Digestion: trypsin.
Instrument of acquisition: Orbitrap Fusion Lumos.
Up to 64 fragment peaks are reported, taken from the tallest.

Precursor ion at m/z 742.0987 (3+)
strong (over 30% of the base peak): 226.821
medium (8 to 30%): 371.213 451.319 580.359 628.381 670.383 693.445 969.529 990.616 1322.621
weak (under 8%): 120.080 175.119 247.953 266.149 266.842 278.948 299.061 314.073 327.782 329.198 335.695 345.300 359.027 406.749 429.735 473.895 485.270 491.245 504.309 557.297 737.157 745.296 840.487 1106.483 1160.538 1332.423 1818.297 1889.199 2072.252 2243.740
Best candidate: [+304.2071]-HDLAVEPPAPTVLQ[+0.9840]K[+304.2071]
Estimated confidence: 99%
Molecular formula: C89[13C]14H168N20[15N]4O29
Matched intensity: 36%
Backbone bonds with an ion: 9 of 14
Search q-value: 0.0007
Order not fixed by the main ion series: H1-D2, P7-A9, P10-V12
Explained peaks: [(266.15, "PPA internal"), (335.70, "b(3)(2+)"), (371.21, "b(4)(2+)"), (451.32, "y(1)"), (485.27, "b(6)(2+)"), (557.30, "b(2)"), (580.36, "y(2)"), (628.38, "y(9)(2+)"), (670.38, "b(3)"), (693.45, "y(3)"), (840.49, "b(5)"), (969.53, "b(6)"), (990.62, "y(6)")]